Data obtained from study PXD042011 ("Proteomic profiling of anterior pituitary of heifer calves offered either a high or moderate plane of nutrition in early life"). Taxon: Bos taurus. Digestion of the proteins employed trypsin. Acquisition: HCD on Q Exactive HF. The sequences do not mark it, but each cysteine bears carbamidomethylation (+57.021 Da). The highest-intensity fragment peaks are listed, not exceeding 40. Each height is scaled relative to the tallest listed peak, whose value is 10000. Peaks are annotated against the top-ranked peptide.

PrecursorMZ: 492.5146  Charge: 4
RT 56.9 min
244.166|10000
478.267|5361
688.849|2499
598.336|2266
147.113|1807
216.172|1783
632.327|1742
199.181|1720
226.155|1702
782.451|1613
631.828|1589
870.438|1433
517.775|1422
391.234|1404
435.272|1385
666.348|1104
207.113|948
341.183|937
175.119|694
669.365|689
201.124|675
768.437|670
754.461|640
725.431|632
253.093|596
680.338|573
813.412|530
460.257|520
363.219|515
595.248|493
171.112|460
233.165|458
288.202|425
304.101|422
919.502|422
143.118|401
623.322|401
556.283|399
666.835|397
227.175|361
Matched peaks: 147.113 (y1), 244.166 (y2), 391.234 (y3), 478.267 (y4), 227.175 (b2), 669.365 (b6), 782.451 (b7), 919.502 (b8), 460.257 (b8²⁺), 517.775 (b9²⁺), 631.828 (b11²⁺), 688.849 (b12²⁺), 226.155 (y2-H2O), 680.338 (b12-NH3²⁺), 199.181 (a2), 754.461 (a7), 143.118 (internal-GI-CO), 171.112 (internal-GI), 201.124 (internal-IS), 253.093 (internal-HD), 632.327 (b11²⁺ isotope)
Likeliest peptide: IIDRNGIHDLDNISFPK (prob. 0.99)
Mods: none | Calculated monoisotopic mass: 1966.0272 Da | Mass error: +1.1 ppm | Protein match: Proteasome subunit beta type-2 (PSMB2, Q5E9K0) | Residues: 182-198 | Measured neutral mass: 1966.029 Da | Stretches of unproven order: D3-G6, L10-D11